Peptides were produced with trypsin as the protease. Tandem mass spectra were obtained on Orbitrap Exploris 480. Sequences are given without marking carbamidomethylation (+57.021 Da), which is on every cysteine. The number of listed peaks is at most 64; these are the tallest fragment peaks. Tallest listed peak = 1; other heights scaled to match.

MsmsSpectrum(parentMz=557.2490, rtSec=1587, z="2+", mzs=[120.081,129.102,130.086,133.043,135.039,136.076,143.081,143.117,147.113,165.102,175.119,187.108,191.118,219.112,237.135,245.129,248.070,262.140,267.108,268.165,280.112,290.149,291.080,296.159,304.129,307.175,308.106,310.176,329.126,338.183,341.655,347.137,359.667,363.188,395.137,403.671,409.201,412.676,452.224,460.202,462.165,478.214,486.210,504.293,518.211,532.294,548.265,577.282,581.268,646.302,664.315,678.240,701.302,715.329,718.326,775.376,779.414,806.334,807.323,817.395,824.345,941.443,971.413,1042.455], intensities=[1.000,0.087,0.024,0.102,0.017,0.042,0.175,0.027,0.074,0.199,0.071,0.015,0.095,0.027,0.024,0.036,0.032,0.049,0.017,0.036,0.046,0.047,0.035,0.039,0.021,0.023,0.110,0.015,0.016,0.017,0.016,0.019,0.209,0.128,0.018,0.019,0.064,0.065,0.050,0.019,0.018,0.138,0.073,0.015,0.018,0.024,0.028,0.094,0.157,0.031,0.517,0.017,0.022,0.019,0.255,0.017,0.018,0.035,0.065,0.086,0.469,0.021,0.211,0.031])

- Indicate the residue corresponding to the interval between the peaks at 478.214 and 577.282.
  A gap of 99.068 fits valine (V), residue mass 99.068.

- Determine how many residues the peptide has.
  10 residues.

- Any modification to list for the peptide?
  Nope.

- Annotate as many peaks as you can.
  y1 147.113, y2 262.140, y3 363.188, y4 478.214, y5 577.282, y6 664.315, y7 824.345, y7++ 412.676, y8 971.413, y8++ 486.210, y9 1042.455, b2 143.081, b3 290.149, y1-H2O 129.102, y1-NH3 130.086, y4-H2O 460.202, y6-H2O 646.302, y7-H2O 806.334, y7-NH3 807.323, y7-H2O++ 403.671, internal SV 187.108, internal AF-CO 191.118, internal AF 219.112, internal CS 248.070, internal FC-CO 280.112, internal FC 308.106, internal CSV-H2O 329.126, internal CSV 347.137, internal FCS 395.137, internal CSVD 462.165, imm(F) 120.081, imm(C(cam)) 133.043

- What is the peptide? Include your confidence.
  AAFCSVDTDK (99%)